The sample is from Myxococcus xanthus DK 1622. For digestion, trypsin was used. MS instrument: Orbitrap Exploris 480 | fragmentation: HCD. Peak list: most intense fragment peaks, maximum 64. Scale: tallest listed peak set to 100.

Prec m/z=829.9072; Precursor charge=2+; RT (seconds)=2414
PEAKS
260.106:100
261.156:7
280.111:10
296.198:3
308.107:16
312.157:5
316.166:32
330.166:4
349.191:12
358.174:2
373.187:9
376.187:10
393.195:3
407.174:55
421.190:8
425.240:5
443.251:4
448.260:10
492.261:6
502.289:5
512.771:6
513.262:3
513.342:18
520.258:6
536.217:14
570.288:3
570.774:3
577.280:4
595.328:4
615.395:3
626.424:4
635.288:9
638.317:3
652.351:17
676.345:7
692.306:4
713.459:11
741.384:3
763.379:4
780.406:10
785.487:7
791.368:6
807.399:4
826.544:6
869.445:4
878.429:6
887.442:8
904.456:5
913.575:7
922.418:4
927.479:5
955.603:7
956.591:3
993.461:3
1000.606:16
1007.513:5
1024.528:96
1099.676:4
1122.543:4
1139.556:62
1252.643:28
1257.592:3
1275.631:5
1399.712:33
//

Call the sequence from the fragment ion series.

The precursor ion (m/z 829.9072, charge 2+) has a neutral mass of 1657.800 Da.

From a start of water plus a proton (19.018), the y ions read from the C-terminal end:
y(n) 349.191: +330.173 = a gap, left open
y(n) 448.260: +99.069 = V
y(n) 595.328: +147.068 = F
y(n) 652.351: +57.023 = G
y(n) 780.406: +128.055 = Q
y(n) 927.479: +147.073 = F
y(n) 1024.528: +97.049 = P
y(n) 1139.556: +115.028 = D
y(n) 1252.643: +113.087 = L/I
y(n) 1399.712: +147.069 = F
Last y ion to MH+: 259.10 = perhaps C(+57.02) + V, or M + Q (order unknown)

Series: b; read from: N-terminus; start: a proton (1.007):
b2 260.106: +259.099 = perhaps C(+57.02) + V, or M + Q (order unknown)
b3 407.174: +147.068 = F
b4 520.258: +113.084 = L/I
b5 635.288: +115.030 = D

Combined: {259.099}FLDPFQGFV{330.173}. These steps give only the mass of each gap. I and L are not distinguished.

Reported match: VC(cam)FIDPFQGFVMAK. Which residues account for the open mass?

The gap of 259.099 is VC(cam), calculated 259.099.
The gap of 330.173 is MAK, calculated 330.173.
Its calculated mass is 1657.800 Da, and the precursor gives 1657.800.

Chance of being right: 0.99
Peak labels: {"260.106": "b2", "280.111": "int C(cam)F-CO", "308.107": "int C(cam)F", "349.191": "y3", "373.187": "int PFQ", "376.187": "int FID", "407.174": "b3", "421.190": "int C(cam)FI", "448.260": "y4", "512.771": "y9++", "520.258": "b4", "536.217": "int C(cam)FID", "570.288": "y10++", "577.280": "int PFQGF", "595.328": "y5", "635.288": "b5", "652.351": "y6", "676.345": "int PFQGFV", "763.379": "y7-NH3", "780.406": "y7", "927.479": "y8", "1007.513": "y9-NH3", "1024.528": "y9", "1122.543": "y10-NH3", "1139.556": "y10", "1252.643": "y11", "1399.712": "y12"}
Likely also present: VTLSDGSVQPYAGLVSSISLPGLVK [z=3] - y5 513.342, y6 626.424, y7 713.459, y8 826.544, y9 913.575, y10 1000.606, y11 1099.676, b13 1275.631